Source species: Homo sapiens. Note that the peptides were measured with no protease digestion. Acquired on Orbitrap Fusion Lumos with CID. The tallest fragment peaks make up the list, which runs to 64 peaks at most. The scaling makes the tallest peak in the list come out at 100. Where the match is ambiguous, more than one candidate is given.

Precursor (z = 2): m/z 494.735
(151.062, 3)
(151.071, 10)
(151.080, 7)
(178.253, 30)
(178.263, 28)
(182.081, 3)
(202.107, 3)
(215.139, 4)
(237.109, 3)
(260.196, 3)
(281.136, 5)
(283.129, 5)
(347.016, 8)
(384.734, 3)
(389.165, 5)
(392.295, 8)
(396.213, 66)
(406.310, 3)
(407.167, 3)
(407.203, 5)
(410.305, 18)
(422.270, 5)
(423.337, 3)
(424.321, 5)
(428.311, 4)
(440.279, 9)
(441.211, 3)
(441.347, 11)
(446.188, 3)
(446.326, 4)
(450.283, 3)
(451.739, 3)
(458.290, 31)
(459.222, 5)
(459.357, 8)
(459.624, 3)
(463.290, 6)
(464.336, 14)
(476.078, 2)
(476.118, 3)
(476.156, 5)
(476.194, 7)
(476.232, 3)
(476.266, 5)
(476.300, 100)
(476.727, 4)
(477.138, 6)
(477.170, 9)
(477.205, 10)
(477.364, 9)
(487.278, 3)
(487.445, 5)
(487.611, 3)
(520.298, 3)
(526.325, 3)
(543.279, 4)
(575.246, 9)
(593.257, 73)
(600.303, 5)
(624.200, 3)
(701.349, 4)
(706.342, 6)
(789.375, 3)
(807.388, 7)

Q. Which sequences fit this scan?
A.
1) ASETGFLTY (confidence 99%)

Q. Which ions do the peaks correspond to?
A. 182.081 (y1); 283.129 (y2); 389.165 (b4); 396.213 (y3); 446.188 (b5); 543.279 (y4); 575.246 (b6-H2O); 593.257 (b6); 600.303 (y5); 701.349 (y6); 706.342 (b7); 789.375 (b8-H2O); 807.388 (b8)